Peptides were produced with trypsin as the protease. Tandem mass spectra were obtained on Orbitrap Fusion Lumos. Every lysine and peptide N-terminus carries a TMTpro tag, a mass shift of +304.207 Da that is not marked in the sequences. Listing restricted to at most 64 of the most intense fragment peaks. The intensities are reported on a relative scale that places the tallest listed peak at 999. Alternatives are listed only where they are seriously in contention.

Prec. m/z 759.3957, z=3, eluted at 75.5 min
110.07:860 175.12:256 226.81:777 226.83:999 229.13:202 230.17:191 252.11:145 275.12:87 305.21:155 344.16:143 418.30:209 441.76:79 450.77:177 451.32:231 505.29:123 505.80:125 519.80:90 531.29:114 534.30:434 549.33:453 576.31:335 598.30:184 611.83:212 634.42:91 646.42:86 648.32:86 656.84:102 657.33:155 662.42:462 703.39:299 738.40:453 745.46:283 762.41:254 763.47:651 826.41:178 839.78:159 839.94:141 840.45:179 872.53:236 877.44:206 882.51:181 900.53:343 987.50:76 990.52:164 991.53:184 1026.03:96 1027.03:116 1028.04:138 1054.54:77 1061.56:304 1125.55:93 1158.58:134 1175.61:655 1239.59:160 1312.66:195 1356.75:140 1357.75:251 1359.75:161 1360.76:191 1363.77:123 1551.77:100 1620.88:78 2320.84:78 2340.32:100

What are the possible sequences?
PFITHHNALDLDM(+15.99)YLR (prob. 0.99)

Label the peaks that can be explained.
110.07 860 H immonium
175.12 256 y1
226.81 777 unknown
226.83 999 unknown
229.13 202 unknown
230.17 191 unknown
252.11 145 unknown
275.12 87 unknown
305.21 155 whole tag
344.16 143 unknown
418.30 209 unknown
441.76 79 b5-H2O++
450.77 177 b5++
451.32 231 unknown
505.29 123 unknown
505.80 125 unknown
519.80 90 unknown
531.29 114 unknown
534.30 434 y4-CH4SO
549.33 453 b2
576.31 335 b7++
598.30 184 y4
611.83 212 b8++
634.42 91 a3
646.42 86 unknown
648.32 86 unknown
656.84 102 unknown
657.33 155 unknown
662.42 462 b3
703.39 299 unknown
738.40 453 unknown
745.46 283 b4-H2O
762.41 254 y6-CH4SO
763.47 651 b4
826.41 178 y6
839.78 159 unknown
839.94 141 b12++
840.45 179 b12++ isotope
872.53 236 a5
877.44 206 y7-CH4SO
882.51 181 b5-H2O
900.53 343 b5
987.50 76 unknown
990.52 164 y8-CH4SO
991.53 184 y8-CH4SO isotope
1026.03 96 unknown
1027.03 116 unknown
1028.04 138 unknown
1054.54 77 unknown
1061.56 304 y9-CH4SO
1125.55 93 y9
1158.58 134 unknown
1175.61 655 y10-CH4SO
1239.59 160 y10
1312.66 195 y11-CH4SO
1356.75 140 unknown
1357.75 251 unknown
1359.75 161 unknown
1360.76 191 unknown
1363.77 123 unknown
1551.77 100 unknown
1620.88 78 unknown
2320.84 78 unknown
2340.32 100 unknown